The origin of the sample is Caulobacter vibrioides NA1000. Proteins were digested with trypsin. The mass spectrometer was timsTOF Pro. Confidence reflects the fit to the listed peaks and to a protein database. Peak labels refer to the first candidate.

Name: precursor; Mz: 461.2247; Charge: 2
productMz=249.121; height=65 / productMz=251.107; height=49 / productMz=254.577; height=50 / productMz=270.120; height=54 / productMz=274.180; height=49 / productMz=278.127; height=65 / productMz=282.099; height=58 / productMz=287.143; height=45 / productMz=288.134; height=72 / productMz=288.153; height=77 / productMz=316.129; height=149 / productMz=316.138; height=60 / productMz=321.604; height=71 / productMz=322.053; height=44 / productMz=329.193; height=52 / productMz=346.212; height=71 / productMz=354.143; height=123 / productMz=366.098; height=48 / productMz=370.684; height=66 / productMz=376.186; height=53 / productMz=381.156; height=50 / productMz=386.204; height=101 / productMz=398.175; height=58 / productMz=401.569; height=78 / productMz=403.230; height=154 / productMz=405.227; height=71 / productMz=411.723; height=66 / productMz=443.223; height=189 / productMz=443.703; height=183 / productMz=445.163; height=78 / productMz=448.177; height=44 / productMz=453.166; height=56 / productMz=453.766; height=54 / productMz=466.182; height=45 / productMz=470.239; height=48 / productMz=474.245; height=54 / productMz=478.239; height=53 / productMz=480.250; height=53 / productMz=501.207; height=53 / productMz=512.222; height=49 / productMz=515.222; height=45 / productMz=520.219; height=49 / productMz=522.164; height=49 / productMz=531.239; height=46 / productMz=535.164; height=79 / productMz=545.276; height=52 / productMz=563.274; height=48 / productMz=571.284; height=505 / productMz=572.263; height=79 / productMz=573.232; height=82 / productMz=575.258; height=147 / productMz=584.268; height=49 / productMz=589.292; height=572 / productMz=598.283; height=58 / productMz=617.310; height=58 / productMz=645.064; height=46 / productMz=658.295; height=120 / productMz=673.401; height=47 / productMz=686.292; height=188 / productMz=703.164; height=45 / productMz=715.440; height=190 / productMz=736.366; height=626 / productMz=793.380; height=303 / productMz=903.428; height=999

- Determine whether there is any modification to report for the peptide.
  None to report.

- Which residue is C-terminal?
  Lysine [K].

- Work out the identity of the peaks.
  346.21 (y3 +QAK) | 403.23 (y4 +G) | 589.29 (y6 +EG) | 736.37 (y7 +F) | 793.38 (y8 +G) | 386.20 (y4-NH3) | 443.22 (y5-NH3) | 571.28 (y6-H2O) | 572.26 (y6-NH3) | 316.13 (b3-NH3) | 445.16 (b4-NH3) | 501.21 (b5-H2O) | 686.29 (b7-H2O)

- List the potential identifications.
  QGFEGGQAK
ID confidence: 0.99
Other possibilities: nothing close

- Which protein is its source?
  2-dehydro-3-deoxy-D-gluconate 5-dehydrogenase (CCNA_01559, A0A0H3C8A2), residues 133 to 141.